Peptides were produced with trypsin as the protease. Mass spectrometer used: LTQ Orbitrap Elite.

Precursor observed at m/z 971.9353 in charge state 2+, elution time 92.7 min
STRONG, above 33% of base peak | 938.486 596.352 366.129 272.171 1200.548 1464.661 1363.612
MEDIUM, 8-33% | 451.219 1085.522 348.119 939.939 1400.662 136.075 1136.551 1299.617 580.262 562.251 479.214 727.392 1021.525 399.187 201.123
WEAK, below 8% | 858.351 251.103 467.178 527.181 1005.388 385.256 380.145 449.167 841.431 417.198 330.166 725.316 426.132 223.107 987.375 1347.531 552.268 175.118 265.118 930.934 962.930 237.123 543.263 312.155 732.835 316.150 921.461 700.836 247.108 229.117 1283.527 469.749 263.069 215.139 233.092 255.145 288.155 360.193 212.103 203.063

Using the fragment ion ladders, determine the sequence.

Precursor neutral mass is 1941.856 Da (m/z 971.9353, charge state 2+).

y ladder, starting at 19.018 for water plus a proton, read from the C-terminus:
y1 175.118: +156.100 = R
y2 272.171: +97.053 = P
y3 385.256: +113.085 = L/I
y5 596.352: +211.096 = a gap (could be N + P, in either order)
y6 727.392: +131.040 = M
y7 841.431: +114.039 = N
y8 938.486: +97.055 = P
y9 1085.522: +147.036 = M(+15.99)
y10 1200.548: +115.026 = D
y11 1363.612: +163.064 = Y
y12 1464.661: +101.049 = T
MH+ minus the last y ion: 478.20 = a stretch that the mass alone does not identify

Series: b; read from: N-terminus; start: a proton (1.007):
b2 251.103: +250.096 = a gap (could be S + Y, in either order)
b3 366.129: +115.026 = D
b4 479.214: +113.085 = L/I
b5 580.262: +101.048 = T
b7 858.351: +278.089 = a gap (could be D + Y, or F + M, or M + M(+15.99), in either order)
b8 1005.388: +147.037 = M(+15.99)
b(n) 1347.531: +342.143 = a stretch that the mass alone does not identify

From these steps alone: [250.096 Da]DLTYDM(ox)PNM[211.096 Da]LPR. I and L are not distinguished.

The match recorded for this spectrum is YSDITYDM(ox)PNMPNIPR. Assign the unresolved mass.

250.096: YS, 250.095 by calculation
211.096: PN, 211.096 by calculation
The peptide's calculated mass is 1941.860 Da.

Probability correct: 0.99
Interpreted peaks:
136.08 → imm. Y
175.12 → y1
201.12 → internal DI-CO
212.10 → internal PN
215.14 → internal IT
223.11 → a2
229.12 → internal DI
233.09 → b2-H2O
237.12 → internal TY-CO
247.11 → internal TY-H2O
251.10 → b2
255.15 → y2-NH3
263.07 → internal DM(ox)
265.12 → internal TY
272.17 → y2
312.16 → internal DIT-H2O
316.15 → internal SDI
330.17 → internal DIT
348.12 → b3-H2O
366.13 → b3
380.15 → internal TYD
385.26 → y3
417.20 → internal SDIT
426.13 → internal YDM(ox)
451.22 → a4
469.75 → y8^2+
479.21 → b4
527.18 → internal TYDM(ox)
543.26 → y9^2+
552.27 → a5
562.25 → b5-H2O
580.26 → b5
596.35 → y5
700.84 → y12-CH4SO^2+
725.32 → b6-H2O
727.39 → y6
732.84 → y12^2+
841.43 → y7
858.35 → b7
921.46 → y8-NH3
938.49 → y8
939.94 → precursor-CH4SO^2+
962.93 → precursor-H2O^2+
987.38 → b8-H2O
1005.39 → b8
1021.53 → y9-CH4SO
1085.52 → y9
1136.55 → y10-CH4SO
1200.55 → y10
1283.53 → b11-CH4SO
1299.62 → y11-CH4SO
1347.53 → b11
1363.61 → y11
1400.66 → y12-CH4SO
1464.66 → y12